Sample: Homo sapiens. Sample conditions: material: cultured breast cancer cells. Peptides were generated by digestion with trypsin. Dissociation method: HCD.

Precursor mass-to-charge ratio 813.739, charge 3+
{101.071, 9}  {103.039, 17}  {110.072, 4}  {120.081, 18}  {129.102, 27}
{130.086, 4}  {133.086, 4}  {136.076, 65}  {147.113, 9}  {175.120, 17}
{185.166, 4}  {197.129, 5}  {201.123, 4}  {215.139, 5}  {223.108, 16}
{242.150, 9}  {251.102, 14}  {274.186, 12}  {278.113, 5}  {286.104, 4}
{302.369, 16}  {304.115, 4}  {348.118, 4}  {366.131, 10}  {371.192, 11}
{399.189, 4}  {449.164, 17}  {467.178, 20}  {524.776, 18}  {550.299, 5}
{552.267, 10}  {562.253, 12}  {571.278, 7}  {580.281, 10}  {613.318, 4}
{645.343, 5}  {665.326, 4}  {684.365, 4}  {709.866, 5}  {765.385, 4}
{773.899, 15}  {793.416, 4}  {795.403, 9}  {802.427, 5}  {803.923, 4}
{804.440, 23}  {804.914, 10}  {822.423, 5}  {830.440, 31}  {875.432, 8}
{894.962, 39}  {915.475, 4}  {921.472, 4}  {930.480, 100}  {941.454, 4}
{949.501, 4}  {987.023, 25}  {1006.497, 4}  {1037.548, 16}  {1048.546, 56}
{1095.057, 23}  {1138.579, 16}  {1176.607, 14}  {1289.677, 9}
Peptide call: YSDTIAELQELQPSAKDFEVR, very high, 99%
Modified residues: none
Explained intensity: 75%
From protein: Citron Rho-interacting kinase (CIT, O14578)
Protein positions: 80-100
Explained peaks: 930.480 is y16++, 136.076 is Y immonium, 1048.546 is y9, 894.962 is y15++, 830.440 is y14++, 987.023 is y17++, 1095.057 is y19++, 467.178 is b4, 524.776 is y9++, 120.081 is F immonium, 449.164 is b4-H2O, 175.120 is y1, 1037.548 is y18++, 1138.579 is y20++, 223.108 is a2, 773.899 is y13++, 1176.607 is y10, 251.102 is b2, 562.253 is b5-H2O, 274.186 is y2, 371.192 is internal-ELQ, 366.131 is b3, 242.150 is internal-LQ, 1289.677 is y11, 101.071 is Q immonium, 645.343 is y11++, 709.866 is y12++, 197.129 is internal-TI-H2O, 550.299 is y4, 215.139 is internal-TI, 304.115 is internal-SDT, 921.472 is y16-H2O++, 665.326 is y5, 348.118 is b3-H2O, 765.385 is y13-NH3++, 286.104 is internal-SDT-H2O, 793.416 is y6